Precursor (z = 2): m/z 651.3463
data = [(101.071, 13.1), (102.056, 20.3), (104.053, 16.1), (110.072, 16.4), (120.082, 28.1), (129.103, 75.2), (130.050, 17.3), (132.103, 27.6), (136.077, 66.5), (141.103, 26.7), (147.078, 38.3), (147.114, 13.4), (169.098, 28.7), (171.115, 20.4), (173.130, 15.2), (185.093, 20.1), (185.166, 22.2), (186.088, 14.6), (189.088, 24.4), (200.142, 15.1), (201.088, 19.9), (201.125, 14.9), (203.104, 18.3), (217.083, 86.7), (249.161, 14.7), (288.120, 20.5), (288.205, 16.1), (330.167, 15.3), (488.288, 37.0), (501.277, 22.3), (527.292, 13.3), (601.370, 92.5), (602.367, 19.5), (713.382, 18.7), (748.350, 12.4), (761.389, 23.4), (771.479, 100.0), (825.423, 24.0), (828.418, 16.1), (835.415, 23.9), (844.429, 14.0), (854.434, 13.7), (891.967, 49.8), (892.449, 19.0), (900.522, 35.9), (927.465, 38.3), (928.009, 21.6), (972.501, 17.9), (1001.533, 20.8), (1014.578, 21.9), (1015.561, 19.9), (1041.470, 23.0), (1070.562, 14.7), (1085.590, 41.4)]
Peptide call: TDANEGIIAELR
Match probability: 90%
Formula: C54H92N16O21; Precursor error: +12.1 ppm; Explained intensity: 29%; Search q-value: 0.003; Precursor neutral mass: 1300.678 Da; Residues the ladder does not order: T1-D2, G6-I7, A9-E10, L11-R12
Assignments:
288.205  y2
488.288  y4
601.370  y5
771.479  y7
900.522  y8
217.083  b2
288.120  b3
189.088  a2
102.056  imm(E)

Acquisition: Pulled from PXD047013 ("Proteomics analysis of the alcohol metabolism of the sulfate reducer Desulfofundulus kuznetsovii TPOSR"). Organism(s): Desulfofundulus sp. TPOSR. Sample details: strain: TPOSR (DSM 110707); genome: GCF_011393055.1; material: cells; treatment: methanol (20 mM) as electron donor; time: mid-exponential phase. Enzyme used for proteolysis: trypsin. MS/MS on Orbitrap Exploris 480, fragmentation by HCD.